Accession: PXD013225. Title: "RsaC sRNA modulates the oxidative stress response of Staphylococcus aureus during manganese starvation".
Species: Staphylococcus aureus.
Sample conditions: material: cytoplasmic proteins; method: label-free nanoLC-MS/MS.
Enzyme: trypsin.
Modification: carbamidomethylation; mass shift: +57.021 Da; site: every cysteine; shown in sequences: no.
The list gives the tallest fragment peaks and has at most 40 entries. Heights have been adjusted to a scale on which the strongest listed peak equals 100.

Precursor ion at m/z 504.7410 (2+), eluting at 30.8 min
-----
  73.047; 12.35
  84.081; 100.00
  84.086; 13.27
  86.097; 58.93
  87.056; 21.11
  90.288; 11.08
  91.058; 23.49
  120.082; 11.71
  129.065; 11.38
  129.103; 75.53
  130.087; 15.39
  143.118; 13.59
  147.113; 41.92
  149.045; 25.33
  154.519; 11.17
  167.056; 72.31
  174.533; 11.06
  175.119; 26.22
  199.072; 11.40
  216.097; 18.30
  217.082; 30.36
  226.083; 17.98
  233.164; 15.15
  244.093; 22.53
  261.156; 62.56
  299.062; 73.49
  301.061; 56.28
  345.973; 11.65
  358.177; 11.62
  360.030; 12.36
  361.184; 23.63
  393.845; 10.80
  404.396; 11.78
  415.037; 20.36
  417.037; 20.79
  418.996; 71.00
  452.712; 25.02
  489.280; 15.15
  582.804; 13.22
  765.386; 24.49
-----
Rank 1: NEEFKGER
Posterior probability: 95%
Other candidates: none
Formula: C42H65N13O16 | Mass error: +0.2 ppm | Explained intensity: 25%
Peaks accounted for: Imm-K-NH3 = 84.081, a1 = 87.056, Imm-F = 120.082, y1 = 175.119, a2 = 216.097, b2-H2O = 226.083, b2 = 244.093, y3 = 361.184, y4 = 489.280, y6 = 765.386